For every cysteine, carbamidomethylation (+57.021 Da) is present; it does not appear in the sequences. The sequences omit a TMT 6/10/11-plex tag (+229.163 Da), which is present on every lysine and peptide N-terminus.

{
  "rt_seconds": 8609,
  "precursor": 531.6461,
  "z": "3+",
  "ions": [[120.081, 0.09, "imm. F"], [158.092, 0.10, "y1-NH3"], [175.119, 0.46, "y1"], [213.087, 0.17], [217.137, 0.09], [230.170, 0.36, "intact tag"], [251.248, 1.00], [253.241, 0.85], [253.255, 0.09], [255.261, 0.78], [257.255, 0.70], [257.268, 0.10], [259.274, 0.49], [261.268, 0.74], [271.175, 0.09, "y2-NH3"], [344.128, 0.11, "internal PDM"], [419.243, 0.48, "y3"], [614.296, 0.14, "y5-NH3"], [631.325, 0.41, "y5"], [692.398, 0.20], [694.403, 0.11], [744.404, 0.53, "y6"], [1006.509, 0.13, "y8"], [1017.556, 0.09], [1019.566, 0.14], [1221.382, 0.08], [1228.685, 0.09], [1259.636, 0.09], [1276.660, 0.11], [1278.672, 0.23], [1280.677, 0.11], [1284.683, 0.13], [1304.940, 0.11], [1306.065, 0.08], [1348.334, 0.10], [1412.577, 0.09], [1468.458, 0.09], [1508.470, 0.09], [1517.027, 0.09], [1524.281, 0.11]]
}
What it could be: {"KFDIPDMLR": 0.99}
Mods: only the fixed ones | Calculated monoisotopic mass: 1591.9162 Da | Backbone bonds with an ion: 5 of 8 | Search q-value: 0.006 | Observed mass: 1591.916 Da | Residues whose order the peaks leave open: F2-D3, P5-D6, M7-L8

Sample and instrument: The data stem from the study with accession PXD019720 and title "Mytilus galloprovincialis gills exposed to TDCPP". Species of origin: Mytilus galloprovincialis. The sample: run type: fraction series; material: gills; mixed conditions: control, solvent control (acetone) and TDCPP 10 µg/L at 7 and 28 days; extract: high pH reversed-phase peptide fraction; fraction: fraction 7. Cleaved with trypsin. Run on LTQ Orbitrap Elite.